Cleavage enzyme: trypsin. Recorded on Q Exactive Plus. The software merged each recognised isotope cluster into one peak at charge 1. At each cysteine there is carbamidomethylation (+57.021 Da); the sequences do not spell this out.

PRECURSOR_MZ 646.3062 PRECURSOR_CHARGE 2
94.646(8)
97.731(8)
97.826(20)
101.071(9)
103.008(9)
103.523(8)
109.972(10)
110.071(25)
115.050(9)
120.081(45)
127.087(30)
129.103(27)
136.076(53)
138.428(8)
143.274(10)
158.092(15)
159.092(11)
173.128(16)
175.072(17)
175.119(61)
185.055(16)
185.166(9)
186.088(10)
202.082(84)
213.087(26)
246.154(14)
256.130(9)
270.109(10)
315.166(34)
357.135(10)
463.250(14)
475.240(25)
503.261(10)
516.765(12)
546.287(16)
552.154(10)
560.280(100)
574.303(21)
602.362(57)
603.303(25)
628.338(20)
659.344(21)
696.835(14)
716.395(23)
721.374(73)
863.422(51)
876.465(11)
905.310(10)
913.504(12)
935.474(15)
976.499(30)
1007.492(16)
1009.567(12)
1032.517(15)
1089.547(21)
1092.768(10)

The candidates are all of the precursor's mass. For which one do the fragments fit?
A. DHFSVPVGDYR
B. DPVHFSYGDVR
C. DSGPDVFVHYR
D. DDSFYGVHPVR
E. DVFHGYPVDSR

Option C. Counting the matched b and y ions gives 1 for A, 2 for B, 9 for C, 1 for D and 1 for E.

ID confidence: 0.99
Fragment annotation: immonium H (110.071), immonium F (120.081), immonium Y (136.076), y1-NH3 (158.092), a2 (175.072), y1 (175.119), b2-H2O (185.055), internal GPD (270.109), b4 (357.135), y3 (475.240), y8^2 (516.765), y4 (574.303), y5 (721.374), y7 (935.474), y8 (1032.517), y9 (1089.547)